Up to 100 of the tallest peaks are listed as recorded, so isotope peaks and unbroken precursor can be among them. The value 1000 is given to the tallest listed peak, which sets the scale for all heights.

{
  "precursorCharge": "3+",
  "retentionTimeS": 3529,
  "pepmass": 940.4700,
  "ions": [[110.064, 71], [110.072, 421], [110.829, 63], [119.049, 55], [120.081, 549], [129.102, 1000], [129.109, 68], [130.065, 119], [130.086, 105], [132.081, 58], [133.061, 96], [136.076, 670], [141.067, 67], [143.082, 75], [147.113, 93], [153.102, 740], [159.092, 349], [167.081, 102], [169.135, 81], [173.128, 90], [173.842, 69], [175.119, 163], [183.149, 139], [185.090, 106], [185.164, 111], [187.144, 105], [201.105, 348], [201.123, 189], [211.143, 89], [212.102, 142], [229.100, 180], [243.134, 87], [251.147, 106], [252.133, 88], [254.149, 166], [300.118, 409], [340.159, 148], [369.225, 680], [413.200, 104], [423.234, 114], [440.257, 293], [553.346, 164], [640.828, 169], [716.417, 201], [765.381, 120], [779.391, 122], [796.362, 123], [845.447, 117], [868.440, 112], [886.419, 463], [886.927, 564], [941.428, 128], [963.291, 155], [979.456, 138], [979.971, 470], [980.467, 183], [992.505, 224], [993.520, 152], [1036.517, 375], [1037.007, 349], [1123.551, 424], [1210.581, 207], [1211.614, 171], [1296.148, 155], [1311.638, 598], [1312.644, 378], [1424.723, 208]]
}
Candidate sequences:
1) PMPSDLKGMLSTHLTSMFEYLAPPR [firm, 99%]
Calculated mass: 2818.3856 Da
Intensity explained: 48%
From protein: Cyclin-dependent kinase 9 (CDK9, P50750)
Residues: 319-343
Species: Homo sapiens
Identified fragments:
immonium H	110.072
immonium F	120.081
immonium Y	136.076
PS-H2O internal	167.081
LS-CO internal	173.128
y1	175.119
PS internal	185.090
a2	201.105
LS internal	201.123
b2	229.100
PSD internal	300.118
y3	369.225
PSDL internal	413.200
y7++	423.234
y4	440.257
y5	553.346
y6	716.417
y7	845.447
b18-NH3++	979.456
y8	992.505
y9	1123.551
y10	1210.581
y23++	1296.148
y11	1311.638
y11 13C	1312.644
y12	1424.723

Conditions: Sample organism: Homo sapiens. Frag. method: HCD.